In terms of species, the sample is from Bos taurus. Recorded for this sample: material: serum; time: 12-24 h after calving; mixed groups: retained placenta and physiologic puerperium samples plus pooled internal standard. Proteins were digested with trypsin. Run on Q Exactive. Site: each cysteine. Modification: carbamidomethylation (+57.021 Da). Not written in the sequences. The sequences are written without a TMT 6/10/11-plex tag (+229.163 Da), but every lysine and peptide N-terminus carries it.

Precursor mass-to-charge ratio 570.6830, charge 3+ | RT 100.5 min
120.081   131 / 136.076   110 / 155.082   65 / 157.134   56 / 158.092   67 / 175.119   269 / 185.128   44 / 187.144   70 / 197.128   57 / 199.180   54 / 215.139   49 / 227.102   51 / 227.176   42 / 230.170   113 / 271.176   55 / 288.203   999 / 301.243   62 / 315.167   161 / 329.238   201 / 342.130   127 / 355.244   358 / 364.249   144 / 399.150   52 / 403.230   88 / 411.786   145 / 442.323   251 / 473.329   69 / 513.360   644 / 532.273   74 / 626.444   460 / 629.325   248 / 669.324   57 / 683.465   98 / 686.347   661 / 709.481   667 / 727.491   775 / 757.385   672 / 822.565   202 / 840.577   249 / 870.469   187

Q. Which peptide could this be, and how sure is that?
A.
1) VIAITLLAGPEDLR (0.99)

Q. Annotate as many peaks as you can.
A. 155.082 [internal GP] | 157.134 [internal IA-CO] | 158.092 [y_1-NH3] | 175.119 [y_1] | 185.128 [internal IA] | 187.144 [internal IT-CO] | 197.128 [internal IT-H2O] | 199.180 [internal LL-CO] | 215.139 [internal IT] | 227.102 [internal PE] | 227.176 [internal LL] | 230.170 [intact tag] | 271.176 [y_2-NH3] | 288.203 [y_2] | 301.243 [a_1] | 315.167 [y_5++] | 329.238 [b_1] | 342.130 [internal PED] | 399.150 [internal GPED] | 403.230 [y_3] | 442.323 [b_2] | 513.360 [b_3] | 532.273 [y_4] | 626.444 [b_4] | 629.325 [y_5] | 669.324 [y_6-NH3] | 686.347 [y_6] | 709.481 [b_5-H2O] | 727.491 [b_5] | 757.385 [y_7] | 822.565 [b_6-H2O] | 840.577 [b_6] | 870.469 [y_8]

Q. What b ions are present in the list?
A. b1, b2, b3, b4, b5 and b6.

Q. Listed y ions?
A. y1, y2, y3, y4, y5, y6, y7 and y8.

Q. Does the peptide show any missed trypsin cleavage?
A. No site was missed.

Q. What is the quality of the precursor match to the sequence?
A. The calculated m/z comes out at 570.6836, for an error of -1.1 ppm.